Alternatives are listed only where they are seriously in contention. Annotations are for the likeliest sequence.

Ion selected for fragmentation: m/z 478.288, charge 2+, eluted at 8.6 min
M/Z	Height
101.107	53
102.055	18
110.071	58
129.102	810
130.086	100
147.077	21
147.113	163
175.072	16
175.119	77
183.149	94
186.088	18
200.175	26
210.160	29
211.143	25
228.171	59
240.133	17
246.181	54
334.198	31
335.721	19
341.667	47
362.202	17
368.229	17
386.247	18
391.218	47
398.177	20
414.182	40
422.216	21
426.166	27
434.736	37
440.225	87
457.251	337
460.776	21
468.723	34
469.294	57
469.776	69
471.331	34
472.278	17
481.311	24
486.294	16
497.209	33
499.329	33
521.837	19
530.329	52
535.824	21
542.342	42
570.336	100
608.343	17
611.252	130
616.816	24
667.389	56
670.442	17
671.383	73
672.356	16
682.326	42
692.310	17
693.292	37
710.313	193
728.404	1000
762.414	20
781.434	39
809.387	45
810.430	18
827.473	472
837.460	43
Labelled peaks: 175.119 y1 | 457.251 y4 | 570.336 y5 | 671.383 y6 | 728.404 y7 | 827.473 y8 | 228.171 b2 | 499.329 b5 | 440.225 y4-NH3 | 210.160 b2-H2O | 211.143 b2-NH3 | 368.229 b4-H2O | 481.311 b5-H2O | 101.107 a1 | 200.175 a2 | 471.331 a5 | 469.776 precursor-NH3++ | 186.088 int(AN)
Candidate: KVGTIPANR
Reliability: near certain
Mods: none; Elemental formula: C41H74N14O12; Calculated mass: 954.5611 Da; From protein: Small ribosomal subunit protein bS20 (rpsT, B2UM23); Residues: 63-71; Organism: Akkermansia muciniphila; Observed mass: 954.561 Da; Cleavage: one end was not made by the enzyme; Residues whose order the peaks leave open: P6-N8

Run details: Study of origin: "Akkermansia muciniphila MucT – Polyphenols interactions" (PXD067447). Sample organism: Akkermansia muciniphila ATCC BAA-835. Conditions of this sample: strain: MucT (ATCC BAA-835); material: cells; medium: basal medium; treatment: vehicle control; time: 21 h. The protein sample was treated with trypsin for digestion. How were the spectra acquired? On Orbitrap Exploris 480, using HCD.